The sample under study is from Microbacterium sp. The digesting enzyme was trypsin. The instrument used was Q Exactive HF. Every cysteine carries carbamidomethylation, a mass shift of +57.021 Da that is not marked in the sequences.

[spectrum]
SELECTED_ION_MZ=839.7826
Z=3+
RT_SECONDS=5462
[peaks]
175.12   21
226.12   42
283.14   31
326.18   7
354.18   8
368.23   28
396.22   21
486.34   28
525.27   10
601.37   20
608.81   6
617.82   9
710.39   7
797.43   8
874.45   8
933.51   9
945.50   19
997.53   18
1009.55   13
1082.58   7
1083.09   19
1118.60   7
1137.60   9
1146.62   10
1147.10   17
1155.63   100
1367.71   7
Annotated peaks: 175.12 = y1 +R | 486.34 = y4 +VVI | 601.37 = y5 +D | 874.45 = y8 +GTD | 945.50 = y9 +A | 1155.63 = y11 +PI | 1367.71 = y13 +PD | 997.53 = y18(2+) | 1082.58 = y20(2+) +GL | 1146.62 = y22(2+) +GA | 226.12 = b3 +GAP | 283.14 = b4 +G | 354.18 = b5 +A | 1137.60 = y22-18(2+) | 326.18 = a5 | 396.22 = internal PGAGL | 525.27 = internal PGAGLE
Putative peptide: GAPGAGLELVERPDPIAGTDDVVIR, probable, 90%
Calculated mass: 2516.3235 Da
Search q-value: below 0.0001